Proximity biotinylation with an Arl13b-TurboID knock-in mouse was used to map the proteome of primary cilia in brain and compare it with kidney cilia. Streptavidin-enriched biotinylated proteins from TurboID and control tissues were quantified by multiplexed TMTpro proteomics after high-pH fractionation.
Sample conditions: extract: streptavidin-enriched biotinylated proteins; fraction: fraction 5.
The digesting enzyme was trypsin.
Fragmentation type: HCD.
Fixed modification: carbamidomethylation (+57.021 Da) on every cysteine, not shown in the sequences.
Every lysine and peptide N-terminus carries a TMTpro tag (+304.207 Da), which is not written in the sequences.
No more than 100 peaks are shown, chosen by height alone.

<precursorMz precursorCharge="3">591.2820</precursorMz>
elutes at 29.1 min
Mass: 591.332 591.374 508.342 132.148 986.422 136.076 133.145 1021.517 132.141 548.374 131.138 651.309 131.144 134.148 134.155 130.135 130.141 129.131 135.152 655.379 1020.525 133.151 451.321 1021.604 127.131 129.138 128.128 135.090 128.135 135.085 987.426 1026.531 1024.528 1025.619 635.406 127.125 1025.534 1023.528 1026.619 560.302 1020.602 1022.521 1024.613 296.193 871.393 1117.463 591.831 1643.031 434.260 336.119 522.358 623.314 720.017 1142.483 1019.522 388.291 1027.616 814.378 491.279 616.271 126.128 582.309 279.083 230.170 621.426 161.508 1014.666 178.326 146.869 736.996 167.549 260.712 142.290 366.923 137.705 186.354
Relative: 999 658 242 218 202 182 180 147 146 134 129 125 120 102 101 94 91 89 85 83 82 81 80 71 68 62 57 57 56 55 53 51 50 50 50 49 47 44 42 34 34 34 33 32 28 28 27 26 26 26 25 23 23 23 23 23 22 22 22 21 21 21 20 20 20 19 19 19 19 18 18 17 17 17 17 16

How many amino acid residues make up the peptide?
10 residues in total.

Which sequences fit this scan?
EGCYGDMM(+15.99)GK
Est. probability: 99%

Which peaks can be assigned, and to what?
508.34 y2 | 132.15 reporter ion | 986.42 b6 | 136.08 immonium Y | 133.15 reporter ion | 132.14 reporter ion | 131.14 reporter ion | 651.31 b3 | 131.14 reporter ion | 134.15 reporter ion | 134.16 reporter ion | 130.14 reporter ion | 130.14 reporter ion | 129.13 reporter ion | 135.15 reporter ion | 655.38 y3 | 133.15 reporter ion | 451.32 y1 | 127.13 reporter ion | 129.14 reporter ion | 128.13 reporter ion | 128.14 reporter ion | 987.43 b6 iso1 | 127.13 reporter ion | 871.39 b5 | 1117.46 b7 | 434.26 b1 | 336.12 internal YGD | 623.31 a3 | 814.38 b4 | 491.28 b2 | 126.13 reporter ion | 279.08 internal MM(+15.99)

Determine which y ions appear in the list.
y1, y2 and y3.

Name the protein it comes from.
Versican core protein (Vcan, Q62059), residues 215 to 224.